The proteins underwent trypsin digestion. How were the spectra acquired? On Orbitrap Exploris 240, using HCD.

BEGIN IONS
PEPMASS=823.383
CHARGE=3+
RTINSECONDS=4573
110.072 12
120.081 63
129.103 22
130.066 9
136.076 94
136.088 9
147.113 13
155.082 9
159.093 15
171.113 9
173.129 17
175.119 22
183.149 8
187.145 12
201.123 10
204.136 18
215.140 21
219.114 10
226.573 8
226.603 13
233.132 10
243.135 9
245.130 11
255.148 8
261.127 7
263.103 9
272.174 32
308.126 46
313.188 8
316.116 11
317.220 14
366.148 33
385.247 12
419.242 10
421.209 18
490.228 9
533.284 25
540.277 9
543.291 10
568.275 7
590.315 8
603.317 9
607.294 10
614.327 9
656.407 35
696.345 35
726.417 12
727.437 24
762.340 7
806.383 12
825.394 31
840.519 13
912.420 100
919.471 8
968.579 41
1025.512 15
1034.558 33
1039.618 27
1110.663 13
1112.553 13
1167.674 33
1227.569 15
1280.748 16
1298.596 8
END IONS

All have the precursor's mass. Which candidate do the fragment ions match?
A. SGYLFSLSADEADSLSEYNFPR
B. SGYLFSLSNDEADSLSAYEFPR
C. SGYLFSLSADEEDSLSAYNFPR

Best fit: A
Number of matched b and y ions: 14 for A, 6 for B and 9 for C.

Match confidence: 99%
What each peak is: 912.420 = y7; 136.076 = immonium Y; 120.081 = immonium F; 308.126 = b3; 696.345 = y5; 272.174 = y2; 825.394 = y6; 533.284 = y4; 175.119 = y1; 421.209 = b4; 173.129 = SL-CO internal; 1227.569 = y10; 1025.512 = y8; 1112.553 = y9; 245.130 = FP internal; 316.116 = ADE internal; 201.123 = SL internal; 419.242 = y3; 1298.596 = y11; 255.148 = y2-NH3; 568.275 = b5